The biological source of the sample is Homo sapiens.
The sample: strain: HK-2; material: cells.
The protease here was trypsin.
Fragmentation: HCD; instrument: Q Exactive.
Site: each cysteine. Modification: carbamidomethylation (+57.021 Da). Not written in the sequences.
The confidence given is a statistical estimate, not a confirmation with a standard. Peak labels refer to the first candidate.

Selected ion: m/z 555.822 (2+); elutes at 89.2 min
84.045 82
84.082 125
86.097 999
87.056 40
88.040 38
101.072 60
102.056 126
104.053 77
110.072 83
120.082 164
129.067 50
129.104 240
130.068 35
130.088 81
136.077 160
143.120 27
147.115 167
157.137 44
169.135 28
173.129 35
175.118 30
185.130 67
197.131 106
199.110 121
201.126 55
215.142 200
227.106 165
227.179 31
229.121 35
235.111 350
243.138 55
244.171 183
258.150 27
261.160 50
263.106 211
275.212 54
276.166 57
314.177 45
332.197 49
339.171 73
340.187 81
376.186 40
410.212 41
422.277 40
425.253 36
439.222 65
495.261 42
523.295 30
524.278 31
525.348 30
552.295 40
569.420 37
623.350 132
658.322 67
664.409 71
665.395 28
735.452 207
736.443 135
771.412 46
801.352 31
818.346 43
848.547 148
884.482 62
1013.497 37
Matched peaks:
imm(L/I): 86.097
a2: 235.111
y1-H2O: 129.104
b2: 263.106
y6: 735.452
y1: 147.115
imm(F): 120.082
y7: 848.547
imm(E): 102.056
imm(K-NH3): 84.082
imm(E-H2O): 84.045
y1-NH3: 130.088
y5: 664.409
y2: 275.212
int LAE: 314.177
y3: 422.277
b3: 376.186
a1: 88.040
Sequences that fit:
* DFLAEIFKK (confidence 99%)
Bonds covered: 6 of 8 | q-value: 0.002 | Source protein: Cytoskeleton-associated protein 5 (CKAP5, Q14008) | Residues: 1831-1839 | Protein's organism: Homo sapiens | Measured neutral mass: 1109.629 Da | Specificity: one end was not made by the enzyme | Order taken from the database: D1-F2, E5-I6